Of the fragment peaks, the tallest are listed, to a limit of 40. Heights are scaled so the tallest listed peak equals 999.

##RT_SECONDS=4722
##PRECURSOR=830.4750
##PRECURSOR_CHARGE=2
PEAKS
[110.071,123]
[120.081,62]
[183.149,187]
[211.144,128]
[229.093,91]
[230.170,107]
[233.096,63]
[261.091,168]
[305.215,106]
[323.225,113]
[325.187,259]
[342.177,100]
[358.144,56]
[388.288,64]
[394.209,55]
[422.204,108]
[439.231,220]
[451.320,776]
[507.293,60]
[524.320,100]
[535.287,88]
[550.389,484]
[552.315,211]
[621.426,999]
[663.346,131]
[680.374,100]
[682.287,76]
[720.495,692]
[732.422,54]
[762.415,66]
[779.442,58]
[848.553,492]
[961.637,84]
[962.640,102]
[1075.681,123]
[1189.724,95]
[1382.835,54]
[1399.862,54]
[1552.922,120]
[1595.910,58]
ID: MEPLNNLQVAVK(tmtpro) - 99%
Modified residues: a TMTpro tag on K12; Mass error: +0.3 ppm; Share of listed intensity explained: 81%; Cleavages seen: 10 of 11; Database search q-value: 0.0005
Fragment ions: 183.149 -> internal PL-CO, 211.144 -> internal PL, 229.093 -> internal NN, 233.096 -> a2, 261.091 -> b2, 305.215 -> tag ion, 325.187 -> internal PLN, 342.177 -> internal LNN, 358.144 -> b3, 439.231 -> internal PLNN, 451.320 -> y1, 550.389 -> y2, 552.315 -> internal PLNNL, 621.426 -> y3, 680.374 -> internal PLNNLQ, 682.287 -> b6-NH3, 720.495 -> y4, 848.553 -> y5, 961.637 -> y6, 962.640 -> y6 M+1, 1075.681 -> y7, 1189.724 -> y8, 1382.835 -> y10-NH3, 1399.862 -> y10

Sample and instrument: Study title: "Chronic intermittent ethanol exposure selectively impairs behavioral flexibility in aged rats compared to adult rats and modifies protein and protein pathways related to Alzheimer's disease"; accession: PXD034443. The sample was sourced from Rattus norvegicus. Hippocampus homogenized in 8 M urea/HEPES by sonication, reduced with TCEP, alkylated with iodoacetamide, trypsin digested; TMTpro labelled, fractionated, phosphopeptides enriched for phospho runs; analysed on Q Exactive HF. The sample: material: hippocampus; time: young adult (8 weeks old at start); tmt mix: ethanol gavage and water gavage rats; fraction: 1. Proteolysis was carried out with trypsin. Mass spectrometer: Q Exactive HF.